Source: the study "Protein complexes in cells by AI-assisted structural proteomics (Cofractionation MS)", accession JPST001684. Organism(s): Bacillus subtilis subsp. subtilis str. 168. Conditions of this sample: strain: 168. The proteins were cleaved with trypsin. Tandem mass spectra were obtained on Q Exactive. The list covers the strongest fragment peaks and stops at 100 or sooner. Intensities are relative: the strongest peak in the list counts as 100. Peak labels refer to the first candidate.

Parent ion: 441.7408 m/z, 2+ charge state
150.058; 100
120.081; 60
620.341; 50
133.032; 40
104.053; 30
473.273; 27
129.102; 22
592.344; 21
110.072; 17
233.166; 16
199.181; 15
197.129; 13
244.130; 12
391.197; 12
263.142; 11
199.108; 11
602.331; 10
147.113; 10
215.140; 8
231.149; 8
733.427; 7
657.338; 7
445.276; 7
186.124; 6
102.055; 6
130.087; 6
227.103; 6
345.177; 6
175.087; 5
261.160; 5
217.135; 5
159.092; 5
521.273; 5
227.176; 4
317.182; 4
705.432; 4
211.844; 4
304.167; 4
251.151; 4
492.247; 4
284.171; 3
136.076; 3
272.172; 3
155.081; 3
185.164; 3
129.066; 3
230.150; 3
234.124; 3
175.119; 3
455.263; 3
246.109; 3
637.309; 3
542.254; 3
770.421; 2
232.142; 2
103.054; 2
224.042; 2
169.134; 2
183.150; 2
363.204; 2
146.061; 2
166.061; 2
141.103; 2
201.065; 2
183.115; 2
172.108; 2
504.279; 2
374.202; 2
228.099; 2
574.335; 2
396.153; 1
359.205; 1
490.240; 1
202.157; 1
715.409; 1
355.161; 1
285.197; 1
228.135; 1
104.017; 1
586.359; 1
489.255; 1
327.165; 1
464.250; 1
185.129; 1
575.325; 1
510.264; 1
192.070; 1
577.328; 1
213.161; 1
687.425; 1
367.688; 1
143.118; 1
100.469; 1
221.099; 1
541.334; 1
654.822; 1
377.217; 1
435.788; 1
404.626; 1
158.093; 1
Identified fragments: 150.058 y1 | 263.142 y2 | 230.150 b2 | 317.182 b3 | 374.202 b4 | 473.273 b5 | 620.341 b6 | 733.427 b7 | 455.263 b5-H2O | 228.135 b5-H2O^2+ | 602.331 b6-H2O | 715.409 b7-H2O | 202.157 a2 | 445.276 a5 | 592.344 a6 | 705.432 a7 | 228.099 TSG-H2O internal | 233.166 FI-CO internal | 244.130 SGV internal | 246.109 TSG internal | 261.160 FI internal | 304.167 GVF internal | 345.177 TSGV internal | 391.197 SGVF internal | 104.053 immonium M | 120.081 immonium F
Best hit: KTSGVFIM (99%)
Modified residues: none
Elemental formula: C40H67N9O11S
Calculated mass: 881.4681 Da
Share of listed intensity explained: 57%
Bond coverage: 6 of 7
Protein: Phosphate acetyltransferase (pta, P39646)
Species: Bacillus subtilis
Measured neutral mass: 881.467 Da
Peptide ends: one end was not made by the enzyme